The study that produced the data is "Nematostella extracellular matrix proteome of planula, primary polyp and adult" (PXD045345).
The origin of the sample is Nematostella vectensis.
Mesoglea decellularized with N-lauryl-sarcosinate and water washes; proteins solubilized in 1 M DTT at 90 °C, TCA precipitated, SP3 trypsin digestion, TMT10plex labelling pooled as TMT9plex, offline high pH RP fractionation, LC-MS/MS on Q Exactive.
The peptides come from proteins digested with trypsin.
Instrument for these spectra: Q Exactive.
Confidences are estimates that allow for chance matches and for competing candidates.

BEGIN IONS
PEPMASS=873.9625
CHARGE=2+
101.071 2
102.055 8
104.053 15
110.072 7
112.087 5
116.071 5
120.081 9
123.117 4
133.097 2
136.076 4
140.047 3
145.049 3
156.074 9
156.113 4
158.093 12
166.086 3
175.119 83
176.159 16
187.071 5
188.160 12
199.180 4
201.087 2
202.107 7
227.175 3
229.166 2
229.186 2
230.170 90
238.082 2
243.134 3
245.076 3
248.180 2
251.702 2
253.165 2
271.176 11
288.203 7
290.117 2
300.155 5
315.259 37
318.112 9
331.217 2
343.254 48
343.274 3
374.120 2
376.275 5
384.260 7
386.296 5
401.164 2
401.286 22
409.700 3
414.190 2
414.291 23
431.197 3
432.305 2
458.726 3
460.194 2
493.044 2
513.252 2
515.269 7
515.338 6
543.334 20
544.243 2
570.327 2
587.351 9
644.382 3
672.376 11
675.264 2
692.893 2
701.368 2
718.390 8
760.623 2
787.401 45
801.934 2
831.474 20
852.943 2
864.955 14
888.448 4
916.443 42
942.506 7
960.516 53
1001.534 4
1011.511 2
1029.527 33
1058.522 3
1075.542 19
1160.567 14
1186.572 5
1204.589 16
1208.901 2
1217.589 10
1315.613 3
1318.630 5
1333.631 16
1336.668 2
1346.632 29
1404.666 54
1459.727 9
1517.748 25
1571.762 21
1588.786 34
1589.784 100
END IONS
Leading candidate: (tmt)-LAEEDELMGELLR
How sure: confident
Calculated monoisotopic mass: 1745.9072 Da
Precursor error: +1.8 ppm
Matched intensity: 72%
Cleavages seen: 12 of 12
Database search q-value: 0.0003
Taxon: Nematostella vectensis
Observed mass: 1745.910 Da
Peak assignments: 175.119 [y1+], 288.203 [y2+], 401.286 [y3+], 587.351 [y5+], 718.390 [y6+], 831.474 [y7+], 960.516 [y8+], 1075.542 [y9+], 1204.589 [y10+], 1333.631 [y11+], 1404.666 [y12+], 343.254 [b1+], 414.291 [b2+], 543.334 [b3+], 672.376 [b4+], 787.401 [b5+], 916.443 [b6+], 1029.527 [b7+], 1160.567 [b8+], 1217.589 [b9+], 1346.632 [b10+], 1459.727 [b11+], 158.093 [y1-NH3+], 271.176 [y2-NH3+], 384.260 [y3-NH3+], 570.327 [y5-NH3+], 701.368 [y6-NH3+], 942.506 [y8-H2O+], 1058.522 [y9-NH3+], 1186.572 [y10-H2O+], 1315.613 [y11-H2O+], 1011.511 [b7-H2O+], 315.259 [a1+], 386.296 [a2+], 515.338 [a3+], 644.382 [a4+], 888.448 [a6+], 1001.534 [a7+], 1318.630 [a10+], 864.955 [p-H2O++], 187.071 [int. GE], 199.180 [int. LL-CO], 201.087 [int. AE], 227.175 [int. LL], 243.134 [int. EL], 245.076 [int. ED], 300.155 [int. GEL], 318.112 [int. MGE], 374.120 [int. EED], 431.197 [int. ELMG], 102.055 [E immonium], 104.053 [M immonium], 112.087 [R-NH3 immonium], 230.170 [cleaved tag]